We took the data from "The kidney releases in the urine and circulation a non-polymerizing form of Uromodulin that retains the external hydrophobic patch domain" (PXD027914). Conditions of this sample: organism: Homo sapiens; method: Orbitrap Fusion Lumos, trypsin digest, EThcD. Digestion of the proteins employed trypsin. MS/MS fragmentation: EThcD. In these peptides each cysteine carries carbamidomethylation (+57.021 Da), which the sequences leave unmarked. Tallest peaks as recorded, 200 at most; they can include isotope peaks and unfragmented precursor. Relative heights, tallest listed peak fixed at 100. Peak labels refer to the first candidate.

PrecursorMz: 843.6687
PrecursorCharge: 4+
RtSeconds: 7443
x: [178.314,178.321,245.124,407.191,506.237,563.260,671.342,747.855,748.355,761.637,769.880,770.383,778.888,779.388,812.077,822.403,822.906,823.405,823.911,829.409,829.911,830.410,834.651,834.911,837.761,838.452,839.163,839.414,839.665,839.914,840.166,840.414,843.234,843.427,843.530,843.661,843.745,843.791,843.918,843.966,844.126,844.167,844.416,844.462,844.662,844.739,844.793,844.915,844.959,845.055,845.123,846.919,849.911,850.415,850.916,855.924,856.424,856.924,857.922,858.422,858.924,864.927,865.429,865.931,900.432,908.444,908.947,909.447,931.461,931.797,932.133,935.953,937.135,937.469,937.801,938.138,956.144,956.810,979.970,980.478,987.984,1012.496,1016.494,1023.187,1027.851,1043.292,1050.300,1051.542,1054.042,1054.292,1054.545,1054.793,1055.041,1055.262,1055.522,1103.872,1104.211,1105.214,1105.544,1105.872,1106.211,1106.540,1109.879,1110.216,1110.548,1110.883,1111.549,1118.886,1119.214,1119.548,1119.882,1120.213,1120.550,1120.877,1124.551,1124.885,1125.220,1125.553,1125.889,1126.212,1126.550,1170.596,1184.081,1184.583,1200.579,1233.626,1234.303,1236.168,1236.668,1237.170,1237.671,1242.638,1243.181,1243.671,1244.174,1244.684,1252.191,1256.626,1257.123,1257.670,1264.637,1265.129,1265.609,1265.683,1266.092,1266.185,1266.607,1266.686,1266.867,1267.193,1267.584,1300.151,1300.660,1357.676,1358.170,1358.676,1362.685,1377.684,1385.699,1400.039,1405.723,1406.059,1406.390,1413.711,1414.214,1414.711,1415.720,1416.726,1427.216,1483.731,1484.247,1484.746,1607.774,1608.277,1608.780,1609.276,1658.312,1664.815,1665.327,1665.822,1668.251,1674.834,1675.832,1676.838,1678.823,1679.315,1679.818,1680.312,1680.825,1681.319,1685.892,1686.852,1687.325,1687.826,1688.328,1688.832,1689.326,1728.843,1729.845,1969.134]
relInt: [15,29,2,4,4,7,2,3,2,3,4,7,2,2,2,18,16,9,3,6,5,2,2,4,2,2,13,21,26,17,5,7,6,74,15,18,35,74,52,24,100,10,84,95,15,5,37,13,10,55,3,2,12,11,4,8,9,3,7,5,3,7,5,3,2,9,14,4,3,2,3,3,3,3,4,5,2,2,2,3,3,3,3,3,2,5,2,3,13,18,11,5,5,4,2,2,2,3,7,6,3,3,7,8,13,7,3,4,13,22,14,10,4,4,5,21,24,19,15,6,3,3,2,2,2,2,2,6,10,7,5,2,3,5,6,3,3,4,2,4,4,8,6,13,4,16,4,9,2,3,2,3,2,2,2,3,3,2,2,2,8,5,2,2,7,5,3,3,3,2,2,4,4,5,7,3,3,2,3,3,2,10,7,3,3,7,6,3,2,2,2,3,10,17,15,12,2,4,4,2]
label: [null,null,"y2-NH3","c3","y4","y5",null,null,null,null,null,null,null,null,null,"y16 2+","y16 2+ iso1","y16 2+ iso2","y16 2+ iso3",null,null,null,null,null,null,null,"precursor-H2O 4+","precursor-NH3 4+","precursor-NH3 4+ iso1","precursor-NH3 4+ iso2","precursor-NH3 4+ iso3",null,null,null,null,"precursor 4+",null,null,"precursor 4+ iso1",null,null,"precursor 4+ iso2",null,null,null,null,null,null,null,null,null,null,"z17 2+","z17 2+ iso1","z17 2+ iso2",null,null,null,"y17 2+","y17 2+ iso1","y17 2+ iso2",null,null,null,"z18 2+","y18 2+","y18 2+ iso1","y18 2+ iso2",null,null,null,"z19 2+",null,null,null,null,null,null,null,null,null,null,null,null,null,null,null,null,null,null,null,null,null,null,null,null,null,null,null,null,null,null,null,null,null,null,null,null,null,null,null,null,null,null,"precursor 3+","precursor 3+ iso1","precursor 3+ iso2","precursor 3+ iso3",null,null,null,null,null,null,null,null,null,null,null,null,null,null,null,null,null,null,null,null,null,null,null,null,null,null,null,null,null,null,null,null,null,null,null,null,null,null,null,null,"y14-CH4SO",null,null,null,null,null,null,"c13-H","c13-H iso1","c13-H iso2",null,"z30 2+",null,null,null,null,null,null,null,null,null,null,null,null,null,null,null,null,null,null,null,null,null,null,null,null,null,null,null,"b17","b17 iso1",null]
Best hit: EYPNVNIQIQAAGSATAPPALTEGTSNLGPM(ox)SR
Probability: 60%